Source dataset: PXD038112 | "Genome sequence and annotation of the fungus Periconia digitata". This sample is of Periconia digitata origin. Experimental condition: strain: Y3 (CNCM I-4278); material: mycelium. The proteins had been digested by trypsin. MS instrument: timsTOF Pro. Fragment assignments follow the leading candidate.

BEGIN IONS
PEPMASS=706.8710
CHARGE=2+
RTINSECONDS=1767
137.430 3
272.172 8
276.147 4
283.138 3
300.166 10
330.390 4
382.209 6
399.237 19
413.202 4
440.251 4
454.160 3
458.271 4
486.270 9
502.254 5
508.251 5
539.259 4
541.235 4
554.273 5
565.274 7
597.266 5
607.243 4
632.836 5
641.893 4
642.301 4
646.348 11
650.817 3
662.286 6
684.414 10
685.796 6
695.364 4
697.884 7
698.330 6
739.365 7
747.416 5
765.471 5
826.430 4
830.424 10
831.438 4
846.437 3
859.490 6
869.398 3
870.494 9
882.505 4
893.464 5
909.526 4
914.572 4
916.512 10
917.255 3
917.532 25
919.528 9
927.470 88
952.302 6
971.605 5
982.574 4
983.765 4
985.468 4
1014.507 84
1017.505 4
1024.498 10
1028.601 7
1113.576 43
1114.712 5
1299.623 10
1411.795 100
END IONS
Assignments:
y8: 830.424
y9: 927.470
y10: 1014.507
y11: 1113.576
b2: 300.166
b3: 399.237
b4: 486.270
b10: 1024.498
a2: 272.172
a4: 458.271
Match: LWVSPDSPAALEK [90%]
Chemical formula: C65H101N15O20 | Theoretical neutral mass: 1411.7347 Da | Precursor mass error: -5.2 ppm | Explained intensity: 42% | Species: Periconia digitata